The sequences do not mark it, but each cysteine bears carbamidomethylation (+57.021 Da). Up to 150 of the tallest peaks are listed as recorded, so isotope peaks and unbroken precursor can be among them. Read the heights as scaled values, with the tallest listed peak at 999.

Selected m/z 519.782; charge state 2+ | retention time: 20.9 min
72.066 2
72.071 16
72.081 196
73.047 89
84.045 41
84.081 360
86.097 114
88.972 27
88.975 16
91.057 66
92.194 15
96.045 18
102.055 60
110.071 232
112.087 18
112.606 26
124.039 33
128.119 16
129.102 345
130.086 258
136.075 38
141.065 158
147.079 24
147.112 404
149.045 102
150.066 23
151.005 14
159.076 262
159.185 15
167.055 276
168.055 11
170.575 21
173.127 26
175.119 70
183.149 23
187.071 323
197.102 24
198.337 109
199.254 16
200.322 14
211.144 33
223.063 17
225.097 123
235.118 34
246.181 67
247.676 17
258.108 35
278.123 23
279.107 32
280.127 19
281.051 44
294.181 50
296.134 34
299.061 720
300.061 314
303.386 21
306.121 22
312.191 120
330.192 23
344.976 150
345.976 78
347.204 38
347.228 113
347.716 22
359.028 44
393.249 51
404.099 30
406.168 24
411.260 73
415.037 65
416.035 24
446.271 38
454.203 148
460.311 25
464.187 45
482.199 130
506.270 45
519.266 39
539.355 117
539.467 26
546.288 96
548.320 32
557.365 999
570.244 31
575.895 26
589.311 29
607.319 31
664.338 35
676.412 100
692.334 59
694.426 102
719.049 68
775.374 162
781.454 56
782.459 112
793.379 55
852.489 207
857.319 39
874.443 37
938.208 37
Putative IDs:
- GEASHPLTVK, confident, 99%
Calculated mass: 1037.5506 Da
Matched intensity: 61%
Backbone bonds with an ion: 8 of 9
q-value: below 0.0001
Observed mass: 1037.549 Da
Interpreted peaks:
  557.37 y5
  147.11 y1
  84.08 imm. K-NH3
  129.10 y1-H2O
  187.07 b2
  159.08 a2
  130.09 y1-NH3
  110.07 imm. H
  852.49 y8
  72.08 imm. V
  775.37 b8-H2O
  454.20 a5
  482.20 b5
  225.10 SH internal
  312.19 PLT internal
  539.36 y5-H2O
  86.10 imm. L/I
  347.23 y3
  694.43 y6
  676.41 y6-H2O
  411.26 PLTV internal
  246.18 y2
  102.06 imm. E
  692.33 b7
  781.45 y7
  793.38 b8
  294.18 PLT-H2O internal
  464.19 b5-H2O
  84.05 imm. E-H2O
  874.44 b9-H2O
  664.34 a7
  258.11 b3
  235.12 HP internal
  296.13 ASH internal
  211.14 PL internal
  460.31 y4
  197.10 SH-CO internal
  278.12 ASH-H2O internal
  183.15 PL-CO internal
  347.72 y6²⁺

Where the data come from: Sample: Schistosoma mansoni. Sample details: material: esophageal fragment of adult worm; time: adult, 45 days after mouse infection. Proteolysis: trypsin. Instrument for these spectra: Q Exactive HF.